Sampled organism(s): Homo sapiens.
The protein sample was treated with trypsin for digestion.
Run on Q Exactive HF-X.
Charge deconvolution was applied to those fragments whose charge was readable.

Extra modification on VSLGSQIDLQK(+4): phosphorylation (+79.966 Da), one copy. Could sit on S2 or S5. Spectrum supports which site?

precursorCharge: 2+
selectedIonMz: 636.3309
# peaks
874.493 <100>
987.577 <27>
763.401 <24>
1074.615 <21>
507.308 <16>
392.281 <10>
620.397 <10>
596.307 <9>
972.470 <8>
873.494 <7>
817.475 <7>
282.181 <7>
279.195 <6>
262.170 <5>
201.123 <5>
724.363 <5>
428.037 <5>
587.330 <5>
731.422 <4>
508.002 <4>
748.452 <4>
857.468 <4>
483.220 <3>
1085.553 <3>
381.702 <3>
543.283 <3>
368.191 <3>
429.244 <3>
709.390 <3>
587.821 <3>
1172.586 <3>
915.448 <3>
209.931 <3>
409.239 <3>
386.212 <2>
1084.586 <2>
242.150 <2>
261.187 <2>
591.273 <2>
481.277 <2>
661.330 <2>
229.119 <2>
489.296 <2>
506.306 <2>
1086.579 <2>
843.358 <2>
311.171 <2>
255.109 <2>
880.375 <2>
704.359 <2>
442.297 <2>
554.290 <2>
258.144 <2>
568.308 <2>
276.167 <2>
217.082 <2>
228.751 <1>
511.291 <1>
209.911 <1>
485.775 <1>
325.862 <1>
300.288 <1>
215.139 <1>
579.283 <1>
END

The fragment evidence, y9^2+ at 543.283, y8 at 972.470 and y9 at 1085.553, agrees with S5 but not with S2. It sits on S5: VSLGS(ph)QIDLQK(+4).

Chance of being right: 0.99
Annotation:
mz,ion
201.123,int. SL
229.119,int. ID
242.150,int. QI
258.144,int. SLG
261.187,y2-H2O
262.170,y2-NH3
279.195,y2
282.181,b3-H2O
392.281,y3
409.239,y7-H3PO4^2+
489.296,y4-H2O
507.308,y4
543.283,y9^2+
554.290,b6-H3PO4
620.397,y5
731.422,y6-NH3
748.452,y6
817.475,y7-H3PO4
874.493,y8-H3PO4
880.375,b8
915.448,y7
972.470,y8
987.577,y9-H3PO4
1074.615,y10-H3PO4
1085.553,y9
1172.586,y10